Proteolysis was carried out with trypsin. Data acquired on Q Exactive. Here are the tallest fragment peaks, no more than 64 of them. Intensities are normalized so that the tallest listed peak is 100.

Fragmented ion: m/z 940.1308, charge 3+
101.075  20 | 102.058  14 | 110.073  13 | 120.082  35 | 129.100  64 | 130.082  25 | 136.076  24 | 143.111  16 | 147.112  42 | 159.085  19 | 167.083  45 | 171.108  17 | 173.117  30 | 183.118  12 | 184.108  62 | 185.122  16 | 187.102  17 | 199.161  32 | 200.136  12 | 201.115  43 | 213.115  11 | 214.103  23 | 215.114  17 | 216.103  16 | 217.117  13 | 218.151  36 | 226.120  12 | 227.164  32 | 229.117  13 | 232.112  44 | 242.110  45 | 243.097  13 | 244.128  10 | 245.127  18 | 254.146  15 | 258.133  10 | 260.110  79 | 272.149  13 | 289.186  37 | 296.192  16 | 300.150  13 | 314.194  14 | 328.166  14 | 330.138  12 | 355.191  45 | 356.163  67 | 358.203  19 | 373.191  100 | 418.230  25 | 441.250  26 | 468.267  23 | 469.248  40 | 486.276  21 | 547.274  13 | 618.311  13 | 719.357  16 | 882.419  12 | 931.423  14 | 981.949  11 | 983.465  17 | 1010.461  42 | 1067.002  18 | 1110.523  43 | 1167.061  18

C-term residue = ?
Residue: lysine (K).

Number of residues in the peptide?
26 amino acid residues.

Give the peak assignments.
120.082 [Imm-F], 136.076 [Imm-Y], 147.112 [y1], 218.151 [y2], 232.112 [a2], 244.128 [int(DK)], 260.110 [b2], 289.186 [y3], 356.163 [b3-NH3], 373.191 [b3], 418.230 [y4], 468.267 [b4-H2O], 469.248 [b4-NH3], 486.276 [b4], 547.274 [y5], 618.311 [y6], 719.357 [y7], 882.419 [y8], 931.423 [y17++], 981.949 [y18++], 983.465 [y9], 1010.461 [y19++], 1067.002 [y20++], 1110.523 [y21++], 1167.061 [y22++]

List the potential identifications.
QMLLLSLGTGTNSEFDKTYTAEEAAK
Conf.: 0.99
Could also be: none found

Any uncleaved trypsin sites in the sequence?
1 missed, following K17.

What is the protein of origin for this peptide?
Patatin-B1 (PATB1, P15476), residues 252 to 277 (shared; other genes: 12).